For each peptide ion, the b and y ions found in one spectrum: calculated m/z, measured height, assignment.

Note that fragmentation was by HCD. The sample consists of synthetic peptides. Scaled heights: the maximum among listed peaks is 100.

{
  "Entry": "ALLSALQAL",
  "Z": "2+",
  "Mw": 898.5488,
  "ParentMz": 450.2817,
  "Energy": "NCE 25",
  "Mz": [132.102,185.128,203.139,331.198,385.245,456.282,569.366,697.424,715.435,768.461],
  "RelativeIntensity": [100,47,72,21,14,37,38,27,19,28],
  "label": ["y1","b2","y2","y3","b4","b5","b6","b7","y7","b8"]
}

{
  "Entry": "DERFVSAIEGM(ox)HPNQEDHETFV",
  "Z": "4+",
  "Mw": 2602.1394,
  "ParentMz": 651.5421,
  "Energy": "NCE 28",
  "Mz": [118.086,245.077,265.155,367.677,401.178,403.196,459.738,548.246,647.315,676.797,734.347,746.655,747.331,750.315,778.825,805.384,830.045,843.347,899.889,918.468,978.923,1215.528],
  "RelativeIntensity": [37,25,5,6,3,10,4,13,16,5,20,8,10,5,33,100,7,59,16,19,5,8],
  "label": ["y1","b2","y2","b6^2+","b3","b7^2+","b8^2+","b4","b5","y11^2+","b6","b19^3+","y6","y12^2+","y13^2+","b7","y21^3+","y14^2+","y15^2+","b8","y17^2+","y10"]
}

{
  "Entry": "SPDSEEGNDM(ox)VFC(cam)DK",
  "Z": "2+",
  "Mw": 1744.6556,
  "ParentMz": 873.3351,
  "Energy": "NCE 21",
  "Mz": [147.113,185.092,262.140,300.119,387.151,422.170,516.194,569.239,645.236,668.307,702.258,781.293,815.343,816.301,829.819,930.370,931.328,1044.412,1101.434,1177.431,1230.477,1324.500,1359.519,1446.551,1484.530],
  "RelativeIntensity": [15,16,35,41,22,59,64,86,49,20,18,20,26,12,24,22,26,14,100,52,75,31,26,25,14],
  "label": ["y1","b2","y2","b3","b4","y3","b5","y4","b6","y5","b7","y13^2+","y6","b8","y14^2+","y7","b9","y8","y9","b11","y10","b12","y11","y12","b13"]
}

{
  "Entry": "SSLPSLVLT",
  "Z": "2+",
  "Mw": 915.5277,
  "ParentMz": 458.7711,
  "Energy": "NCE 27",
  "Mz": [120.066,175.071,233.150,585.324,629.387,684.393],
  "RelativeIntensity": [100,15,56,26,7,23],
  "label": ["y1","b2","y2","b6","y6","b7"]
}

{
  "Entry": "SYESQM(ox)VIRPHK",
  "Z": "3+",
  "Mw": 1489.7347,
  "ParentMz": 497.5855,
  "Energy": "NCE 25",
  "Mz": [147.113,251.103,284.172,325.708,375.243,380.145,381.224,448.760,467.177,512.790,537.326,556.306,595.236,620.827,650.410,672.822,702.359,749.478,896.513],
  "RelativeIntensity": [3,18,1,1,1,3,2,1,1,3,2,31,1,100,1,1,5,1,1],
  "label": ["y1","b2","y2","y5^2+","y6^2+","b3","y3","y7^2+","b4","y8^2+","y4","y9^2+","b5","y10^2+","y5","b11^2+","y11^2+","y6","y7"]
}

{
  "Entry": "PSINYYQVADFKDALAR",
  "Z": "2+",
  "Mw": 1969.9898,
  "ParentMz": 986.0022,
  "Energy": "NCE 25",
  "Mz": [175.119,185.092,246.156,298.176,359.240,412.219,430.277,545.304,575.282,673.399,698.865,738.346,780.396,820.468,837.418,866.404,893.960,935.495,937.476,965.473,1006.532,1036.510,1105.600,1151.537,1233.659,1396.722,1541.727,1559.785],
  "RelativeIntensity": [12,6,12,10,4,35,49,22,40,16,4,34,11,59,51,29,45,38,25,52,100,15,56,29,59,54,15,12],
  "label": ["y1","b2","y2","b3","y3","b4","y4","y5","b5","y6","y12^2+","b6","y13^2+","y7","y14^2+","b7","y15^2+","y8","y16^2+","b8","y9","b9","y10","b10","y11","y12","b13","y13"]
}

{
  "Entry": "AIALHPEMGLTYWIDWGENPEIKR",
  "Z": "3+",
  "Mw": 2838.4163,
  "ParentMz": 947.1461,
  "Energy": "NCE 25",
  "Mz": [175.119,256.166,506.309,564.793,622.307,642.393,678.849,742.374,756.436,942.500,1033.550,1128.580,1134.598,1167.565,1236.094,1243.607,1297.661,1356.691],
  "RelativeIntensity": [17,21,58,24,14,11,14,17,12,42,13,17,15,100,16,29,29,15],
  "label": ["y1","b3","b5","y9^2+","y10^2+","y5","y11^2+","b13^2+","y6","y8","b10","y9","b11","y19^2+","y20^2+","y10","b12","y11"]
}

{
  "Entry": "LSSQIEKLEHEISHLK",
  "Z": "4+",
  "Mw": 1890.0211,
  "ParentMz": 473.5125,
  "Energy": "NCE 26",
  "Mz": [147.113,201.123,260.197,363.711,389.212,416.214,432.240,484.288,529.298,535.298,553.304,564.309,582.312,583.314,593.320,597.372,617.351,647.836,681.872,726.414,738.414,786.436,802.444,816.423,863.473],
  "RelativeIntensity": [4,4,2,1,1,2,5,2,3,4,2,35,1,1,100,3,5,1,9,4,19,1,5,3,2],
  "label": ["y1","b2","y2","y6^2+","b10^3+","b4","y7^2+","y4","b5","y13^3+","y9^2+","y14^3+","b15^3+","b10^2+","y15^3+","y5","y10^2+","b11^2+","y11^2+","y6","y12^2+","b7","y13^2+","b14^2+","y7"]
}